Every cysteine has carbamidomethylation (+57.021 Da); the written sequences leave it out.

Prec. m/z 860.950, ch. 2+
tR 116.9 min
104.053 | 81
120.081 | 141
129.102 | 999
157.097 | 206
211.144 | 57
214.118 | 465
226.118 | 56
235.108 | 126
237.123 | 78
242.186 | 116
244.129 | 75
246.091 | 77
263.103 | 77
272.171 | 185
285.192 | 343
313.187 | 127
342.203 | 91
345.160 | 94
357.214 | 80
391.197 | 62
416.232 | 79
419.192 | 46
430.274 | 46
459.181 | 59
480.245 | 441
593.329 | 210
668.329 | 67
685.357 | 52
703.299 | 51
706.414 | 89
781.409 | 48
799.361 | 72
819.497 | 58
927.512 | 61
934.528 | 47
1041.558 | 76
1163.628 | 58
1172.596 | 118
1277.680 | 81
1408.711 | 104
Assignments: 237.123 y2 +FA; 480.245 y4 +KD; 593.329 y5 +L; 706.414 y6 +L; 819.497 y7 +L; 934.528 y8 +D; 1163.628 y10 +TQ; 1277.680 y11 +N; 1408.711 y12 +M; 157.097 b2 +GV; 214.118 b3 +G; 313.187 b4 +V; 129.102 a2; 285.192 a4; 235.108 int. DF-CO; 242.186 int. LK; 244.129 int. KD; 246.091 int. MN; 263.103 int. DF; 342.203 int. DLL; 345.160 int. VMN; 357.214 int. LKD; 391.197 int. KDF; 459.181 int. NTQD; 104.053 imm. M; 120.081 imm. F
Top candidate: GVGVMNTQDLLLKDFA
Match probability: 99%
Modifications: none
Bonds covered: 11 of 15
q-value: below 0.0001

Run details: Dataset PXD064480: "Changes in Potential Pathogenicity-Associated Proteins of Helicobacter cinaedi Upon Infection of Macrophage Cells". The sample material stems from Helicobacter cinaedi CCUG 18818 = ATCC BAA-847. Experimental condition: strain: ATCC BAA-847. Proteolytic enzyme: trypsin. Mass spectrometer: Q Exactive HF.